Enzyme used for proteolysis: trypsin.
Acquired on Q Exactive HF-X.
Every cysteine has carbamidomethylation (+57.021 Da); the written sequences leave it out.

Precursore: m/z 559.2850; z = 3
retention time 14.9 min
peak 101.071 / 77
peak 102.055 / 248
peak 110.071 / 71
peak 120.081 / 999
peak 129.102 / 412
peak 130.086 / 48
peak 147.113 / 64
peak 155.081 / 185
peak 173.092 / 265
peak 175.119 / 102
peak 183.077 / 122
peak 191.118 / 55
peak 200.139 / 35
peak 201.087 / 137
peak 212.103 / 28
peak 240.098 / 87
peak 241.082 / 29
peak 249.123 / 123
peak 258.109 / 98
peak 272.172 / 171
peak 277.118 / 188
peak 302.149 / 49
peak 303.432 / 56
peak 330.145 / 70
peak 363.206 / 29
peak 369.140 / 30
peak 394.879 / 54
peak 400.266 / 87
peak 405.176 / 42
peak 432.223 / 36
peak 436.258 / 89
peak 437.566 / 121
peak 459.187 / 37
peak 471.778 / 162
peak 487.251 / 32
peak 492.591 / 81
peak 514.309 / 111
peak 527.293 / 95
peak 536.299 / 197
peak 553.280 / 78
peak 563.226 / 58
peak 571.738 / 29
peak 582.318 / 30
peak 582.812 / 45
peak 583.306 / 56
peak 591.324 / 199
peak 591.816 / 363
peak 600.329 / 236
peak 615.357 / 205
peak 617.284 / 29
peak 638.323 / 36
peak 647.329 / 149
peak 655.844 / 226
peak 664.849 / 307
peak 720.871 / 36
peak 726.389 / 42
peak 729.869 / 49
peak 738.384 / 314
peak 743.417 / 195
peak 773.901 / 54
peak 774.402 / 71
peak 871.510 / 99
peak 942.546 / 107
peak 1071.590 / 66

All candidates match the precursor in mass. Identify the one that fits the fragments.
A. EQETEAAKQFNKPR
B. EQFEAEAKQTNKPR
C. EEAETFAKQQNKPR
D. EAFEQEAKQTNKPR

D fits best. b and y ions with a match: 6 for A, 15 for B, 5 for C and 17 for D.

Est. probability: 99%
Fragment ions: 120.081 [immonium F], 591.816 [y_10-NH3²⁺], 738.384 [y_12²⁺], 664.849 [y_11²⁺], 173.092 [a_2], 102.055 [a_1], 600.329 [y_10²⁺], 655.844 [y_11-H2O²⁺], 615.357 [y_5], 591.324 [y_10-H2O²⁺], 536.299 [y_9²⁺], 743.417 [y_6], 277.118 [int FE], 272.172 [y_2], 471.778 [y_8²⁺], 201.087 [b_2], 249.123 [int FE-CO], 183.077 [b_2-H2O], 514.309 [y_4], 942.546 [y_8], 175.119 [y_1], 871.510 [y_7], 258.109 [int EQ], 527.293 [y_9-H2O²⁺], 436.258 [y_7²⁺], 400.266 [y_3], 240.098 [int EQ-H2O], 492.591 [y_12³⁺], 553.280 [prec-H2O³⁺], 101.071 [immonium Q], 774.402 [y_13²⁺ M+1], 330.145 [b_3-H2O], 1071.590 [y_9], 773.901 [y_13²⁺], 729.869 [y_12-NH3²⁺], 405.176 [int FEQ], 726.389 [y_6-NH3], 459.187 [b_4-H2O], 200.139 [int AK], 363.206 [y_6-H2O²⁺]